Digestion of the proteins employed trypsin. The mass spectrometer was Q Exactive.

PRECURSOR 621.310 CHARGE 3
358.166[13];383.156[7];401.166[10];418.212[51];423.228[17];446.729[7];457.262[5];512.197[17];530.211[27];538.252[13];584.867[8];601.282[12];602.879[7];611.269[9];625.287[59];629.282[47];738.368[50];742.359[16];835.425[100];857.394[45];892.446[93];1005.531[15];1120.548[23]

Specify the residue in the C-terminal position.
Lysine, K.

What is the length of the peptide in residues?
The peptide is 17 residues long.

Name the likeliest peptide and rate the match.
N[Deamidated]GVEEVLDLGPLSDFEK
How sure: high
Other possibilities: none found

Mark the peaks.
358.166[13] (internal VEE);383.156[7] (b4-H2O+);401.166[10] (b4+);418.212[51] (y7++);423.228[17] (y3+);446.729[7] (y8++);457.262[5] (none);512.197[17] (b5-H2O+);530.211[27] (b5+);538.252[13] (y4+);584.867[8] (none);601.282[12] (a6+);602.879[7] (none);611.269[9] (b6-H2O+);625.287[59] (y5+);629.282[47] (b6+);738.368[50] (y6+);742.359[16] (b7+);835.425[100] (y7+);857.394[45] (b8+);892.446[93] (y8+);1005.531[15] (y9+);1120.548[23] (y10+)

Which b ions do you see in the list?
b4, b5, b6, b7 and b8.

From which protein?
Malate dehydrogenase 1, mitochondrial (At1g53240, Q9ZP06), residues 302 to 318; it is shared, with other genes numbering 6.

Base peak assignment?
m/z 835.425 represents y7+, namely the last 7 residues (PLSDFEK), charge 1+.

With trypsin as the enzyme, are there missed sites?
None were missed.